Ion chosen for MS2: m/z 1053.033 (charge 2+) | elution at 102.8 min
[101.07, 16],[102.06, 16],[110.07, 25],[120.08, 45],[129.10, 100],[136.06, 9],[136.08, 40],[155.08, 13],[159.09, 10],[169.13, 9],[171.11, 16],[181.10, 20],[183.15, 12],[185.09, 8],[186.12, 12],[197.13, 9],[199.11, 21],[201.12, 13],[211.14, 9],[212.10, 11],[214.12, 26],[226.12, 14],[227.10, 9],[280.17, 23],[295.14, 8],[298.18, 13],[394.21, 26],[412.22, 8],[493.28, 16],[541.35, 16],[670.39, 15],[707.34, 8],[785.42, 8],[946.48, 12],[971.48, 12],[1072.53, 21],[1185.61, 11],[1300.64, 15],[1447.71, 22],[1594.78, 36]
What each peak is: y5 = 541.35, y6 +E = 670.39, y7 +D = 785.42, y9 +AD = 971.48, y10 +T = 1072.53, y11 +I = 1185.61, y12 +D = 1300.64, y13 +F = 1447.71, y14 +F = 1594.78, y17^2 +PTV = 946.48, b2 +VN = 214.12, b4 +PT = 412.22, b4-H2O = 394.21, b5-H2O = 493.28, a2 = 186.12, internal-LG = 171.11, internal-PT-H2O = 181.10, internal-PL-CO = 183.15, internal-PT = 199.11, internal-TV = 201.12, internal-PL = 211.14, internal-NP = 212.10, internal-EP = 227.10, internal-PTV-H2O = 280.17, internal-PTV = 298.18, internal-PTVFFD = 707.34, immonium E = 102.06, immonium F = 120.08
Interpretation: VNPTVFFDITADDEPLGRV
P(correct): 0.99
Other contenders: none in contention
Mods: none
Elemental formula: C95H145N23O31
Calculated monoisotopic mass: 2104.0477 Da
Cleavages seen: 11 of 18
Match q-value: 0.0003
Stretches of unproven order: V1-N2, P3-T4, A11-D12, P15-V19

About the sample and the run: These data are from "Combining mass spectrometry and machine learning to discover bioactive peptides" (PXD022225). Sample: Mus musculus. Sample details: material: brain; strain: C57BL/KS; genotype: Lepr db/+; health: lean control; time: age 15 weeks. No protease was used to prepare these peptides. Fragmentation method: HCD.